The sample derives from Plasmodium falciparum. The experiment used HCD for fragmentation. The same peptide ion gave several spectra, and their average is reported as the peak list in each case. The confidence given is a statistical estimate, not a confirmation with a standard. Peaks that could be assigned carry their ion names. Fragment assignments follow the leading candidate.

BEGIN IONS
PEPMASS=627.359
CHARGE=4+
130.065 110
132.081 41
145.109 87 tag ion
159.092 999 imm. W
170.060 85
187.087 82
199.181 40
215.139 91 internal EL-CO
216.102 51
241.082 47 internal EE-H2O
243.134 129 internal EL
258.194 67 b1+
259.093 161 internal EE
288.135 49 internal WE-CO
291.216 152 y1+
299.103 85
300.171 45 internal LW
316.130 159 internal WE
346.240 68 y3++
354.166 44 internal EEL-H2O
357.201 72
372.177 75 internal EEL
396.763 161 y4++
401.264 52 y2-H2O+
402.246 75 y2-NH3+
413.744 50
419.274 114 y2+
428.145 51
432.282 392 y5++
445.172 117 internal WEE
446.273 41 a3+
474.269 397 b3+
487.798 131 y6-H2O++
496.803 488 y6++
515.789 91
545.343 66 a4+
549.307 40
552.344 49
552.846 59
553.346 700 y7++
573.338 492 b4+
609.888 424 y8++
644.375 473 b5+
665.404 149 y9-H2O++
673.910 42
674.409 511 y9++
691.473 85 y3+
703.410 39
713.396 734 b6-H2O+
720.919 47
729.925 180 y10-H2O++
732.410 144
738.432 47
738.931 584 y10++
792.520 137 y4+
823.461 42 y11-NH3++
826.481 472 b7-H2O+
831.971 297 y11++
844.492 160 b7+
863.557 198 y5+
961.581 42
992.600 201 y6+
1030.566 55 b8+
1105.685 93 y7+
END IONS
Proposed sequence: (+144.10)-LSEVASLWEELLEATK(+144.10)QK(+144.10) (0.99)
Elemental formula: C105[13C]9H188N25[15N]3O34; Theoretical neutral mass: 2505.4056 Da; Bonds covered: 15 of 17; Order taken from the database: S2-E3, S6-L7